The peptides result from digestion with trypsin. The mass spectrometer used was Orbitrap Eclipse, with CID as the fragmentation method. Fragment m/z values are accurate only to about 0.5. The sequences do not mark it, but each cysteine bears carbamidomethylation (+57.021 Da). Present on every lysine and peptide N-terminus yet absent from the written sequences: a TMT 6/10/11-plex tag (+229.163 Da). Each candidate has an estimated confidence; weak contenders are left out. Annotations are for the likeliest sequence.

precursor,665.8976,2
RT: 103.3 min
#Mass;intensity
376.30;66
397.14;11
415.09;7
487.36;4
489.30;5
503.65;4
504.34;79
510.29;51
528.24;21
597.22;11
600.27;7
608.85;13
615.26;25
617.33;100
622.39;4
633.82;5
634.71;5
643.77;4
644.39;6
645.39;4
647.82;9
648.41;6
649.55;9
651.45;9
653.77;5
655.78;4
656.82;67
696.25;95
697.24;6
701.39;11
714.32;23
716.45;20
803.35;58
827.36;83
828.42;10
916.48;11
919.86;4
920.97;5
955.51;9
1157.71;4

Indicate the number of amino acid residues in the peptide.
7 residues.

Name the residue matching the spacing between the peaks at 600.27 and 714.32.
The spacing comes out at 114.05. That corresponds to asparagine (N), residue mass 114.04.

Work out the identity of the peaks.
376.30: y1 +K
504.34: y2 +Q
617.33: y3 +L
828.42: y5 +PN
600.27: b3 +CLP
714.32: b4 +N
827.36: b5 +L
955.51: b6 +Q
487.36: y2-NH3
696.25: b4-H2O
656.82: precursor-H2O²⁺

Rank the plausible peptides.
CLPNLQK
How sure: 90%

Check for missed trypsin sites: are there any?
None present.

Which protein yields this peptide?
Leucine-rich repeat transmembrane neuronal protein 4 (Lrrtm4, Q80XG9), residues 275 to 281.

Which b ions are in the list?
b3, b4, b5 and b6.

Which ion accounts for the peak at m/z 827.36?
Identity of m/z 827.36: b5 - the first 5 residues (CLPNL), charge 1+.